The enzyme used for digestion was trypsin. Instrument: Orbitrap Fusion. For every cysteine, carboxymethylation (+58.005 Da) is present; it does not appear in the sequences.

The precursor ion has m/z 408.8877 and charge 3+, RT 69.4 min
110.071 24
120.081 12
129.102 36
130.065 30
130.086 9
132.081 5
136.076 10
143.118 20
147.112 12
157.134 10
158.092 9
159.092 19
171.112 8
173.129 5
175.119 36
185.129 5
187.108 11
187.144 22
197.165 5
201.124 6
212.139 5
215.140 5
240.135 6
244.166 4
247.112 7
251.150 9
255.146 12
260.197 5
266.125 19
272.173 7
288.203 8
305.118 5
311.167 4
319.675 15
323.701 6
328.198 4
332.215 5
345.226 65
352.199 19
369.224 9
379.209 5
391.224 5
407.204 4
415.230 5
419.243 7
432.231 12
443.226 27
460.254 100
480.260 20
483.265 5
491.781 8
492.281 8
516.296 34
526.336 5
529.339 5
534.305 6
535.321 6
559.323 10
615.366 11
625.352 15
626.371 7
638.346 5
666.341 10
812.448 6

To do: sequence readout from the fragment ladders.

A precursor at m/z 408.8877 with charge 3+ means a neutral mass of 1223.641 Da.

y ions read from the C-terminal end; the starting point is water plus a proton (19.018):
y1 175.119: +156.101 = R
y2 288.203: +113.084 = L/I
y3 345.226: +57.023 = G
y4 460.254: +115.028 = a gap consistent with D
y5 559.323: +99.069 = V
Taking the last y ion from MH+ leaves 665.33 = residues left unassigned

b ladder from the N-terminus, baseline proton = 1.007:
b2 215.140: +214.133 = possibly L/I + T (order not shown)
b3 352.199: +137.059 = H
b4 480.260: +128.061 = Q
b5 666.341: +186.081 = W

What the steps support is (214.133 Da)HQWV(115.028 Da)GLR; they leave the rest open. Leu and Ile weigh the same, so both are written L.

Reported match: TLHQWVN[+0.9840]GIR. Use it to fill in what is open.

214.133 = TL (calculated 214.132)
115.028 = N[+0.9840] (calculated 115.027)
Calculated mass 1223.641 Da; observed 1223.641 Da.

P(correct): 0.99
Fragment annotation: 175.119 -> y1; 288.203 -> y2; 345.226 -> y3; 460.254 -> y4; 559.323 -> y5; 215.140 -> b2; 352.199 -> b3; 480.260 -> b4; 666.341 -> b5; 158.092 -> y1-NH3; 328.198 -> y3-NH3; 443.226 -> y4-NH3; 187.144 -> a2; 638.346 -> a5; 143.118 -> internal GI-CO; 171.112 -> internal GI; 251.150 -> internal LH; 266.125 -> internal HQ; 379.209 -> internal LHQ; 110.071 -> imm H; 159.092 -> imm W